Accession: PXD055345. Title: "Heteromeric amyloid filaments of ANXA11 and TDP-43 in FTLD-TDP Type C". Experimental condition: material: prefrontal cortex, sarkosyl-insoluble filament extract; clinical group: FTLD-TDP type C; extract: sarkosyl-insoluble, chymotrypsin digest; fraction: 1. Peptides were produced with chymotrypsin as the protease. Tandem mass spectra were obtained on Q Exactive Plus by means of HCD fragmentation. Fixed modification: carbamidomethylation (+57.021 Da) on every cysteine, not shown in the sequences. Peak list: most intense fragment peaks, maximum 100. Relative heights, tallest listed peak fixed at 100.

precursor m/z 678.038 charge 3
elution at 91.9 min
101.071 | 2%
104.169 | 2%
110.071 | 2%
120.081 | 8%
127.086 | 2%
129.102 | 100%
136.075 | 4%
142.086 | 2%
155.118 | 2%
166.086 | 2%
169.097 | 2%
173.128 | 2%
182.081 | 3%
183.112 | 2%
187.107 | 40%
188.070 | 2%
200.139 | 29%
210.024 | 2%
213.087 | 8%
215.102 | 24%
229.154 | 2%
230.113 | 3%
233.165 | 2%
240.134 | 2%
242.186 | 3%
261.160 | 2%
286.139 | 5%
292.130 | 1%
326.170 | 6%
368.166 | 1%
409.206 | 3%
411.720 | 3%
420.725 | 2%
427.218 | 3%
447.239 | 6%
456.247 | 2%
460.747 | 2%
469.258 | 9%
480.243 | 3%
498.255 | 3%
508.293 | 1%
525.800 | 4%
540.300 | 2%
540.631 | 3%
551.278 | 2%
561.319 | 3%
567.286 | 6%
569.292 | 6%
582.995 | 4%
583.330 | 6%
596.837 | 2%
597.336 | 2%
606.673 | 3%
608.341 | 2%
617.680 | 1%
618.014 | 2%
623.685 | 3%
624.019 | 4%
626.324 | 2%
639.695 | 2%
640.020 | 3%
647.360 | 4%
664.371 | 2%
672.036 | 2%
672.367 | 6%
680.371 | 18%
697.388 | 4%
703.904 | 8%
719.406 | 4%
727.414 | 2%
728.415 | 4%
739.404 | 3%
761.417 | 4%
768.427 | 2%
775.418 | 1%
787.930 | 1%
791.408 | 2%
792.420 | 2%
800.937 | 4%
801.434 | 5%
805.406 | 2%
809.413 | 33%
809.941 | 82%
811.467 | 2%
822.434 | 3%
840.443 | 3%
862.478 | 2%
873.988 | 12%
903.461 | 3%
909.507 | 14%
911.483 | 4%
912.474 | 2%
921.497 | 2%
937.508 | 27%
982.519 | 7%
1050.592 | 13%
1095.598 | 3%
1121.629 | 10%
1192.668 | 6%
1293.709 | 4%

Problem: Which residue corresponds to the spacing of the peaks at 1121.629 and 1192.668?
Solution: Subtraction gives 71.039, which matches the residue mass of alanine (A) (71.037).

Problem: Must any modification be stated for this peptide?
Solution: None.

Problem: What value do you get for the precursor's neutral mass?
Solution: Computed: 2031.092 Da. Method: (m/z − 1.00728) × 3.

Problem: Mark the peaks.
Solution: y1 +Y = 182.08; y4 +RTQ = 567.29; y5 +I = 680.37; y6 +E = 809.41; y7 +K = 937.51; y7++ = 469.26; y8 +L = 1050.59; y8++ = 525.80; y9 +A = 1121.63; y9++ = 561.32; y10 +A = 1192.67; y10++ = 596.84; y11 +T = 1293.71; y11++ = 647.36; y12++ +L = 703.90; y13++ +D = 761.42; y14++ +P = 809.94; y15++ +K = 873.99; y15+++ = 583.00; y16++ +A = 909.51; y16+++ = 606.67; y17+++ +V = 639.70; b2 +DV = 215.10; b3 +A = 286.14; b7 = 739.40; b8 +T = 840.44; b8++ = 420.73; b9 +A = 911.48; b9++ = 456.25; b10 +A = 982.52; b11 +L = 1095.60; b15++ = 811.47; y2-H2O = 292.13; y6-H2O = 791.41; y7-NH3++ = 460.75; y14-H2O++ = 800.94; y14-NH3++ = 801.43; b8-H2O = 822.43; b8-H2O++ = 411.72; b9-H2O++ = 447.24; a2 = 187.11; precursor-H2O+++ = 672.04; precursor-NH3+++ = 672.37; AK internal = 200.14; PD internal = 213.09; TQ internal = 230.11; LK internal = 242.19; PDL internal = 326.17; PDLT internal = 427.22; PDLTA internal = 498.26; PDLTAA internal = 569.29; immonium Q = 101.07; immonium Y = 136.08; y15+++ iso1 = 583.33; y10++ iso1 = 597.34

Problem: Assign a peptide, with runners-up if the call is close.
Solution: DVAKPDLTAALKEIRTQY - 0.99